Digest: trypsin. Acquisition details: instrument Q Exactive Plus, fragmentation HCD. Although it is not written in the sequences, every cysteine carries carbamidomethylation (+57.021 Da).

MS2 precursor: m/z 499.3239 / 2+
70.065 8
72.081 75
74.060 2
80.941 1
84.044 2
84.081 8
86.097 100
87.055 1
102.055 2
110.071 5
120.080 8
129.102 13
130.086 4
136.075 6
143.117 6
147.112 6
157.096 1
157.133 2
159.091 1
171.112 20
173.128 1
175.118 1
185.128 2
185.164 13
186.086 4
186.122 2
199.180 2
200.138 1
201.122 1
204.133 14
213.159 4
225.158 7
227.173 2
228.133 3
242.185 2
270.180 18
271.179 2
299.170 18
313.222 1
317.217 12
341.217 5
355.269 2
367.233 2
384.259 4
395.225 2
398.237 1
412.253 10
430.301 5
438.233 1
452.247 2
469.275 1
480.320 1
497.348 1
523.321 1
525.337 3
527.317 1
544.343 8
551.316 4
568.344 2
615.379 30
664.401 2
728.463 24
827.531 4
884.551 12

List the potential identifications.
1. LGVIANLLGK [99%]

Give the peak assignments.
72.081 immonium V, 84.081 immonium K-NH3, 86.097 immonium L/I, 87.055 immonium N, 129.102 y1-H2O, 130.086 y1-NH3, 143.117 a2, 147.112 y1, 157.096 internal-GV, 157.133 internal-IA-CO, 171.112 b2, 185.128 internal-IA, 185.164 internal-VI-CO, 186.086 internal-AN, 186.122 y2-H2O, 199.180 internal-LL-CO, 200.138 internal-NL-CO, 204.133 y2, 213.159 internal-VI, 227.173 internal-LL, 228.133 internal-NL, 242.185 a3, 270.180 b3, 299.170 internal-IAN, 317.217 y3, 341.217 internal-NLL, 398.237 internal-VIAN, 412.253 internal-IANL, 430.301 y4, 527.317 y5-NH3, 544.343 y5, 551.316 b6-NH3, 568.344 b6, 615.379 y6, 664.401 b7-NH3, 728.463 y7, 827.531 y8, 884.551 y9

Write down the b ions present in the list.
b2, b3 and b6.

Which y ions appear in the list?
y1, y2, y3, y4, y5, y6, y7, y8 and y9.